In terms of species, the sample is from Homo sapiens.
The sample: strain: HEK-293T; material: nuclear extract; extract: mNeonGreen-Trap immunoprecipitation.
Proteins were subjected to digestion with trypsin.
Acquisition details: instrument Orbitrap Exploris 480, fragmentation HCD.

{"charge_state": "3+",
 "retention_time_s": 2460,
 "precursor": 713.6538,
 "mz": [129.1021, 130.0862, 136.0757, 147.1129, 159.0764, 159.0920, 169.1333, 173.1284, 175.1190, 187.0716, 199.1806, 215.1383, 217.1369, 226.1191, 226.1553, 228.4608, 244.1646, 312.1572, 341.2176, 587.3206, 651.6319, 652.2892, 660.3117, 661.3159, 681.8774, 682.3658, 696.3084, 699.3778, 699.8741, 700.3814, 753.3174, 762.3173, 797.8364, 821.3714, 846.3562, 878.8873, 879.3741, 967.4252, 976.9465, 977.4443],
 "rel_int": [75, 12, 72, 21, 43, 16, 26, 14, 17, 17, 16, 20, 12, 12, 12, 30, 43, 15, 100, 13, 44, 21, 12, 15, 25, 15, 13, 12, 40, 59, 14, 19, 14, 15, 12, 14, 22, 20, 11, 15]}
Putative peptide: DAPVDHLGTEHCYDSSAPPK
How sure: good
Other candidates: none close
Molecular formula: C91H135N25O33S; Monoisotopic mass: 2137.9375 Da; Mass error: +1.0 ppm; Intensity explained: 54%; Backbone bonds with an ion: 8 of 19; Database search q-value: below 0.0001; Protein's organism: Homo sapiens; Precursor neutral mass: 2137.940 Da; Order not shown by the fragments: D1-A2, P3-V4, H6-L7, G8-H11, C12-A17
Explained peaks: 341.2176 y3+, 129.1021 y1-H2O+, 136.0757 imm. Y, 651.6319 y18+++, 159.0764 a2+, 244.1646 y2+, 147.1129 y1+, 967.4252 y9+, 187.0716 b2+, 312.1572 int. PVD, 977.4443 y18++ iso1, 821.3714 y15++, 878.8873 y16++, 696.3084 y13++, 226.1553 y2-H2O+, 130.0862 y1-NH3+, 976.9465 y18++